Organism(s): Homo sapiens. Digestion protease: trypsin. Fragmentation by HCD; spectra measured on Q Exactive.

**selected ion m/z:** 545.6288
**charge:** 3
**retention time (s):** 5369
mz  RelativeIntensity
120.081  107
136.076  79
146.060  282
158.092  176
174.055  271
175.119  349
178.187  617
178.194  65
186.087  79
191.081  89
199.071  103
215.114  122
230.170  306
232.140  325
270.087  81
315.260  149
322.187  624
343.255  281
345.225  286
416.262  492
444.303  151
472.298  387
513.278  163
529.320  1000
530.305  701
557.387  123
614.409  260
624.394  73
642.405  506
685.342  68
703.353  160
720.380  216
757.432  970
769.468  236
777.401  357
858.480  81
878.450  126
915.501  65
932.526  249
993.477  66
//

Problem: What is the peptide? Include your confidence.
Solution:
  (tmt)-LEGLDTGW(kyn)NALGR: 90%

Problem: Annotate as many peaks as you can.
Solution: 158.092 y1-NH3, 175.119 y1, 186.087 internal NA, 215.114 y2-NH3, 230.170 tag ion, 232.140 y2, 315.260 a1, 343.255 b1, 345.225 y3, 416.262 y4, 444.303 a2, 472.298 b2, 513.278 y5-NH3, 529.320 b3, 530.305 y5, 614.409 a4, 624.394 b4-H2O, 642.405 b4, 703.353 y6-NH3, 720.380 y6, 757.432 b5, 777.401 y7, 858.480 b6, 878.450 y8, 915.501 b7, 993.477 y9

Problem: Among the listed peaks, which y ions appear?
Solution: y1, y2, y3, y4, y5, y6, y7, y8 and y9.

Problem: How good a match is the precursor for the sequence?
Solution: The theoretical m/z is 545.6282, which gives an error of +1.2 ppm.